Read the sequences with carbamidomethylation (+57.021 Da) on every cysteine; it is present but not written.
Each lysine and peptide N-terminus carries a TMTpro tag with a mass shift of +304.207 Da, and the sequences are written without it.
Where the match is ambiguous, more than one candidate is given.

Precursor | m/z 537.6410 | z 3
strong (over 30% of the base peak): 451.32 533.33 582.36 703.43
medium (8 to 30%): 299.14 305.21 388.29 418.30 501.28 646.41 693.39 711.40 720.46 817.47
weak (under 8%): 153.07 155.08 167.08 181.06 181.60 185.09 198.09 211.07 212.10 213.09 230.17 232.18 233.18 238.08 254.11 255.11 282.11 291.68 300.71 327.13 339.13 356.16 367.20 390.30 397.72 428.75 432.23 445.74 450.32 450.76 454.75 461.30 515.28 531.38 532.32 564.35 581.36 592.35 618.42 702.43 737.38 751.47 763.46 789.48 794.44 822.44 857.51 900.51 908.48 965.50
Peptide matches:
1. LDIGNT[-18.0106]EMK, 0.90
Modified residues: dehydration on T6 | Elemental formula: C58[13C]14H121N13[15N]4O21S | Monoisotopic mass: 1609.8995 Da | Intensity explained: 74% | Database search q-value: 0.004 | From protein: B-cell receptor-associated protein 31 (Bcap31, Q61335) | Position in protein: 168-176
Ion assignments: b2 = 533.33, y1 = 451.32, y2 = 582.36, b4 = 703.43, b3 = 646.41, b5 = 817.47, b1 = 418.30, tag ion = 305.21, y3-H2O = 693.39, y3 = 711.40, int T[-18.0106]E = 213.09, a1 = 390.30, a3 = 618.42, int T[-18.0106]E-CO = 185.09, y6 = 965.50, int NT[-18.0106]E = 327.13, y5 = 908.48, y4^2 = 397.72, y5^2 = 454.75, y2-H2O = 564.35, y4 = 794.44, int GNT[-18.0106] = 255.11, b6 = 900.51, int NT[-18.0106] = 198.09, a5 = 789.48, y5-H2O^2 = 445.74, y2^2 = 291.68

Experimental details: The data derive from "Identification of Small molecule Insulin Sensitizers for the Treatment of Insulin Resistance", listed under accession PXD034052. Species: Mus musculus. The sample: multiplex: pooled TMTpro-16plex channels of mixed experimental conditions. The digestion used trypsin. Instrument: Orbitrap Eclipse; fragmentation: HCD.